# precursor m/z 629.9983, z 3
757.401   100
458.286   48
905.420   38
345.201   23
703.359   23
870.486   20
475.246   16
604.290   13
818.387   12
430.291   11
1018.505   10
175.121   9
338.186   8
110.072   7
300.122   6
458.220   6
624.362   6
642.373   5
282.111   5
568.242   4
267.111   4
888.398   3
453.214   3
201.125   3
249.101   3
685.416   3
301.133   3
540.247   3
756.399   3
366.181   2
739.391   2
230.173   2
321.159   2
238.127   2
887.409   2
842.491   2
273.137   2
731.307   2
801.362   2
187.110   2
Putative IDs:
#1 [TMT6plex]-DIPSDLLSDVEHYR (secure)
Modified residues: a TMT 6/10/11-plex tag on the N-terminus
Cleavages seen: 12 of 13
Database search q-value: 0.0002
Taxon: Desulfitobacterium hafniense
Measured neutral mass: 1886.973 Da
Peak assignments:
757.401   100 (b5+)
458.286   48 (b2+)
905.420   38 (y7+)
345.201   23 (b1+)
703.359   23 (y5+)
870.486   20 (b6+)
475.246   16 (y3+)
604.290   13 (y4+)
818.387   12 (y6+)
430.291   11 (a2+)
1018.505   10 (y8+)
175.121   9 (y1+)
338.186   8 (y2+)
110.072   7 (H immonium)
300.122   6 (int PSD)
458.220   6 (y3-NH3+)
624.362   6 (b4-H2O+)
642.373   5 (b4+)
282.111   5 (int PSD-H2O)
568.242   4 (none)
267.111   4 (int EH)
888.398   3 (y7-NH3+)
453.214   3 (y7++)
201.125   3 (int LS)
249.101   3 (int EH-H2O)
685.416   3 (none)
301.133   3 (int HY)
540.247   3 (none)
756.399   3 (none)
366.181   2 (int VEH)
739.391   2 (b5-H2O+)
230.173   2 (cleaved tag)
321.159   2 (y2-NH3+)
238.127   2 (y3++)
887.409   2 (y7-H2O+)
842.491   2 (a6+)
273.137   2 (int HY-CO)
731.307   2 (none)
801.362   2 (y6-NH3+)
187.110   2 (none)

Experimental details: The analysed material came from Desulfitobacterium hafniense DCB-2. Sample conditions: strain: DCB-2; material: cells; extract: OFF-Gel peptide fraction; fraction: 01. The proteins had been digested by trypsin. The fragmentation method was HCD, and the measurements were made on Orbitrap Fusion Lumos.